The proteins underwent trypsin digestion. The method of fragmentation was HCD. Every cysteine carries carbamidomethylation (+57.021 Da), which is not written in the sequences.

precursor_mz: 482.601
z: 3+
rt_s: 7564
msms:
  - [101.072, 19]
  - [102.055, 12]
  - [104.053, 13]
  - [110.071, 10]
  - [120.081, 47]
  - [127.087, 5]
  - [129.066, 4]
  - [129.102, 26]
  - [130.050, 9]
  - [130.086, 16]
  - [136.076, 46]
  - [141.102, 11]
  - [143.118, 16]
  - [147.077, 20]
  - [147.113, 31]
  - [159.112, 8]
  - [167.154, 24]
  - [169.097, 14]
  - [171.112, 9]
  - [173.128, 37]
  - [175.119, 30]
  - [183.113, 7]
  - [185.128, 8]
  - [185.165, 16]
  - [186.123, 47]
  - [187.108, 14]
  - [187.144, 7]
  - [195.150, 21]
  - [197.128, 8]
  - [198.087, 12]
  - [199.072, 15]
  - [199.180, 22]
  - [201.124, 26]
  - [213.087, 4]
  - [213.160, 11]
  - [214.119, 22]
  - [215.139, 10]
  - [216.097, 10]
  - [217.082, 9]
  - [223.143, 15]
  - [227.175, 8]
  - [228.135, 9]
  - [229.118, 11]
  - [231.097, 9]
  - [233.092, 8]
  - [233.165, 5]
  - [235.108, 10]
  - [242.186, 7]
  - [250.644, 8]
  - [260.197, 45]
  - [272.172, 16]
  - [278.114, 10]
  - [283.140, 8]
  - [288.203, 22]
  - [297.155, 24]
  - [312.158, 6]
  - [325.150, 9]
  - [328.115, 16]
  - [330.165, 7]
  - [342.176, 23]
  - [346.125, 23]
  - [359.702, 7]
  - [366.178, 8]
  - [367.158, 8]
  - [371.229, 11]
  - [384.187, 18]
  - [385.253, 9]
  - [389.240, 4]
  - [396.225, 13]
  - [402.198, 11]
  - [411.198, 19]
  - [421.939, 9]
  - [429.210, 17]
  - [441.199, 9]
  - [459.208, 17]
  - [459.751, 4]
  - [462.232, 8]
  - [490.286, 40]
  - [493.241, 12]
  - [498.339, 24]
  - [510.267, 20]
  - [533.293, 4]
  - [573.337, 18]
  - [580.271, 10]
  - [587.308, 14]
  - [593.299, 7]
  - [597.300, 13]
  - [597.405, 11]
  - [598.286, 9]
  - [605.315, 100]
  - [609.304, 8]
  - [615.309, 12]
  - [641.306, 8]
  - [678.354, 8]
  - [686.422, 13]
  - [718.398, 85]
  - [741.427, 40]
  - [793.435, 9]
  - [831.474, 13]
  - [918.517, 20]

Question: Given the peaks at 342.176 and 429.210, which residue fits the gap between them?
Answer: The two peaks differ by 87.034; this matches serine (S), residue mass 87.032.

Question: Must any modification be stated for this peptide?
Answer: No modification to report.

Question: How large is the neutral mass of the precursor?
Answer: Multiplying (m/z − 1.00728) by 3 gives a neutral mass of 1444.781 Da.

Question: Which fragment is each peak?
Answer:
147.113: y1 +K
260.197: y2 +L
389.240: y3 +E
490.286: y4 +T
605.315: y5 +D
718.398: y6 +I
359.702: y6++
918.517: y8 +SI
214.119: b2 +NV
342.176: b3 +Q
429.210: b4 +S
615.309: b6 +VS
129.102: y1-H2O
130.086: y1-NH3
242.186: y2-H2O
371.229: y3-H2O
587.308: y5-H2O
325.150: b3-NH3
411.198: b4-H2O
510.267: b5-H2O
597.300: b6-H2O
598.286: b6-NH3
186.123: a2
312.158: internal IDT-H2O
328.115: internal DTE-H2O
330.165: internal IDT
346.125: internal DTE
402.198: internal QSVS
459.208: internal IDTE
101.072: Q immonium
102.055: E immonium

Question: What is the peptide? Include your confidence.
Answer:
1) NVQSVSIIDTELK [very strong]

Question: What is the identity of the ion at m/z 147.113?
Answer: m/z 147.113 corresponds to y1, i.e. the last residue (K), charge 1+.

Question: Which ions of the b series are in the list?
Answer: b2, b3, b4 and b6.